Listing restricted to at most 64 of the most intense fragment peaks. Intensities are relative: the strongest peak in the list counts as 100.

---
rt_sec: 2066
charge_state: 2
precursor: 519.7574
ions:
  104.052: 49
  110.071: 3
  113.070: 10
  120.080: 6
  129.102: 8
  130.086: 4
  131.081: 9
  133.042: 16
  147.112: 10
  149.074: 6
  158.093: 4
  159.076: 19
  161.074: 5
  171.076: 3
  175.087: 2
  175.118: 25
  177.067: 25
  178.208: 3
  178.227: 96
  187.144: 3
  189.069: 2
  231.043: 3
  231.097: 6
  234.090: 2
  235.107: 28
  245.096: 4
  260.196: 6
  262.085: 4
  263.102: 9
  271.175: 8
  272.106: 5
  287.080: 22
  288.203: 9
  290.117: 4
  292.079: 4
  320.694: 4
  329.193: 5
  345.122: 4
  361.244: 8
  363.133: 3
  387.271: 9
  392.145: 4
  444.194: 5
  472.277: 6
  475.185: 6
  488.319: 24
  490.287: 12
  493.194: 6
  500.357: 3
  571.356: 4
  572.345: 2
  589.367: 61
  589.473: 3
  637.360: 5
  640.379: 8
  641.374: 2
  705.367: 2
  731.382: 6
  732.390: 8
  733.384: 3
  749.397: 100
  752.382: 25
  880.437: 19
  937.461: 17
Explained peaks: 175.12 (y1) | 288.20 (y2) | 387.27 (y3) | 488.32 (y4) | 589.37 (y5) | 749.40 (y6) | 880.44 (y7) | 937.46 (y8) | 159.08 (b2) | 290.12 (b3) | 158.09 (y1-NH3) | 271.18 (y2-NH3) | 571.36 (y5-H2O) | 572.35 (y5-NH3) | 731.38 (y6-H2O) | 272.11 (b3-H2O) | 131.08 (a2) | 161.07 (internal-GM-CO) | 189.07 (internal-GM) | 234.09 (internal-C[+57.0215]T-CO) | 262.09 (internal-C[+57.0215]T) | 292.08 (internal-MC[+57.0215]) | 345.12 (internal-C[+57.0215]TT-H2O) | 363.13 (internal-C[+57.0215]TT) | 104.05 (imm M) | 133.04 (imm C(cam))
Possible identities:
1. TGMC[+57.0215]TTVLR - 99%
Chemical formula: C41H75N13O14S2 | Error: +0.4 ppm | Explained intensity: 53% | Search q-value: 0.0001 | Stretches of unproven order: none

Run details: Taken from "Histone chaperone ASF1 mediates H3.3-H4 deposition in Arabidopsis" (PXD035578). Species of origin: Arabidopsis thaliana. Conditions of this sample: strain: Col-0; method: IP-MS, 140 min gradient, Orbitrap. The enzyme used for digestion was trypsin. Peptide fragmentation: HCD.